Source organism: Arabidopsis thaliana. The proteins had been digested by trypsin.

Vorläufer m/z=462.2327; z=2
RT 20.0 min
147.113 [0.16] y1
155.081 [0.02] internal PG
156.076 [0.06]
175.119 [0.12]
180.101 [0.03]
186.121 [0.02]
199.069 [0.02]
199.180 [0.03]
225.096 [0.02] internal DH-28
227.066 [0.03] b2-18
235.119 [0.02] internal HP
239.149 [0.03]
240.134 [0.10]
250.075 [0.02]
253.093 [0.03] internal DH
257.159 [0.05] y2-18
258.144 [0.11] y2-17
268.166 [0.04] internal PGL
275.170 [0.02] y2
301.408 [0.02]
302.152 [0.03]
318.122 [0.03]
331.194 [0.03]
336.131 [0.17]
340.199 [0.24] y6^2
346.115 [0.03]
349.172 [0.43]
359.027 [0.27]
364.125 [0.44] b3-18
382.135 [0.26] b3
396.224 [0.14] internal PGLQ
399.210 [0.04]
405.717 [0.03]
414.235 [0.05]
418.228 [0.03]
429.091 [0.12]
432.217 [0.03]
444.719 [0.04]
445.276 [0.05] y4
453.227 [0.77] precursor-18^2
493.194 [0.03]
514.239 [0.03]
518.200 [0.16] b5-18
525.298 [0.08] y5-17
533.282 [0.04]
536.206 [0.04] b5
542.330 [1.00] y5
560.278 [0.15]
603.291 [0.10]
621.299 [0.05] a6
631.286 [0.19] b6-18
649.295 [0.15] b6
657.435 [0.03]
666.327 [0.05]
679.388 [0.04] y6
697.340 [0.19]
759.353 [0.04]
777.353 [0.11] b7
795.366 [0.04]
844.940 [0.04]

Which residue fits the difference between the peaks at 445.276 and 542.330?
Gap 97.054: proline (P), residue mass 97.053.

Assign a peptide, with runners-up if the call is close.
EDHPGLQK [99%]

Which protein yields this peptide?
Midasin (MDN1, A0A1P8AUY4), residues 3716 to 3723; it is shared, with other genes numbering 4.

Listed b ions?
b3, b5, b6 and b7.